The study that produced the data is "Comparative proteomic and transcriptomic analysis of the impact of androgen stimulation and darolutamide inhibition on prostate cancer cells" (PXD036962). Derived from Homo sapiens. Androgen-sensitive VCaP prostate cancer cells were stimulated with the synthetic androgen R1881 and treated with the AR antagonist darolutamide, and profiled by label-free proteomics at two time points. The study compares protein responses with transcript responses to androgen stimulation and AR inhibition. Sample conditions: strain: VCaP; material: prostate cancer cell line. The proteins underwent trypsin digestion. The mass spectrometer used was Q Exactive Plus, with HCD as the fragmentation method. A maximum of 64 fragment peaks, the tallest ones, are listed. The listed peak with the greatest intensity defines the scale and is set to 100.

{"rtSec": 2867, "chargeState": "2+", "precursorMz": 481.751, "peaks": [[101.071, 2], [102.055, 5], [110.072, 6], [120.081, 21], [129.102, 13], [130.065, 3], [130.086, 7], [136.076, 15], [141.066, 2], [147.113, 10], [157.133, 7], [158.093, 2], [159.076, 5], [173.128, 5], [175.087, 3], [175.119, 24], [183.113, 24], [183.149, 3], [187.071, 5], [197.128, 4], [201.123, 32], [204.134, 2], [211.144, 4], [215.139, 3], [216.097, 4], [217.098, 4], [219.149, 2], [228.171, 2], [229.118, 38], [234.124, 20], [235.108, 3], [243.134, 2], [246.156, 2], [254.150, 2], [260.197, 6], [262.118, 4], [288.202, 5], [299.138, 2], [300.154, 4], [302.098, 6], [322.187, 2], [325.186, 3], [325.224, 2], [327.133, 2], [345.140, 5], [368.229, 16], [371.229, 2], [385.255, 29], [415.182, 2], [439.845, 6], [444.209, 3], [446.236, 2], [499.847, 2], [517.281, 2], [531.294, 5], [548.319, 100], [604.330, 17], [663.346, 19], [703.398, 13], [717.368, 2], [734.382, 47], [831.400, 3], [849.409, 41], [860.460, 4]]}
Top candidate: LDADYPLR
Confidence: 99%
Modified residues: none
Molecular formula: C43H67N11O14
Matched intensity: 63%
Bonds covered: 7 of 7
Species: Homo sapiens
Neutral mass: 961.487 Da
Residues whose order the peaks leave open: none
Peak labels: {"y4+": 548.319, "y6+": 734.382, "y7+": 849.409, "b2+": 229.118, "a2+": 201.123, "y3+": 385.255, "y1+": 175.119, "y5+": 663.346, "y3-NH3+": 368.229, "immonium Y": 136.076, "internal DAD": 302.098, "internal DA": 187.071, "y2+": 288.202, "internal DA-CO": 159.076, "y4-NH3+": 531.294, "internal PL": 211.144, "b3+": 300.154, "y7-H2O+": 831.400, "internal PL-CO": 183.149, "y1-NH3+": 158.093, "b4+": 415.182}